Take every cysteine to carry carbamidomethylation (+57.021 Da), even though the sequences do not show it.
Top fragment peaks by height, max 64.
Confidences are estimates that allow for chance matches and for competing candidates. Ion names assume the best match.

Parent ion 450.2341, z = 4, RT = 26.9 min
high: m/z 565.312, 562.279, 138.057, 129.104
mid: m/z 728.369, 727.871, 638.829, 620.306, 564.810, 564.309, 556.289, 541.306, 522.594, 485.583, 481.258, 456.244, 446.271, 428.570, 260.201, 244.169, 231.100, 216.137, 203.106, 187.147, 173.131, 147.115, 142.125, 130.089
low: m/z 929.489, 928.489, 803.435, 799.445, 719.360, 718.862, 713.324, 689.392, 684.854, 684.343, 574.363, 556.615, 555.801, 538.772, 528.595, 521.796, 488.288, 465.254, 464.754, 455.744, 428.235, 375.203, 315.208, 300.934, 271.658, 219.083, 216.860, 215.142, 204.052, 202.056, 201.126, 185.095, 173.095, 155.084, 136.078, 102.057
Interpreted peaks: 147.115 -> y1 +K | 260.201 -> y2 +L | 446.271 -> y4 +GE | 574.363 -> y5 +K | 689.392 -> y6 +D | 803.435 -> y7 +N | 481.258 -> y9(2+) +GT | 538.772 -> y10(2+) +D | 620.306 -> y11(2+) +Y | 727.871 -> y13(2+) +SK | 485.583 -> y13(3+) | 528.595 -> y14(3+) +E | 562.279 -> y15(3+) +T | 215.142 -> b2 +IT | 129.104 -> y1-H2O | 130.089 -> y1-NH3 | 718.862 -> y13-H2O(2+) | 719.360 -> y13-NH3(2+) | 541.306 -> b5-H2O | 187.147 -> a2 | 102.057 -> Imm-E | 136.078 -> Imm-Y | 728.369 -> y13(2+) M+1
Proposed peptides:
1. ITESKYDGTNDKGELK - secure, 99%
Modifications: none
Molecular formula: C76H124N20O30
Monoisotopic mass: 1796.8792 Da
Bonds covered: 12 of 15
Order taken from the database: S4-K5, G8-T9, G13-E14

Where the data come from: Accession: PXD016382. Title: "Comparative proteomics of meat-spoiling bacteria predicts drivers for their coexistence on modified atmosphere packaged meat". Sample details: material: bacterial cells; medium: meat simulation medium; time: exponential growth phase. The digesting enzyme was trypsin. Precursors were fragmented using HCD; instrument: Q Exactive HF-X.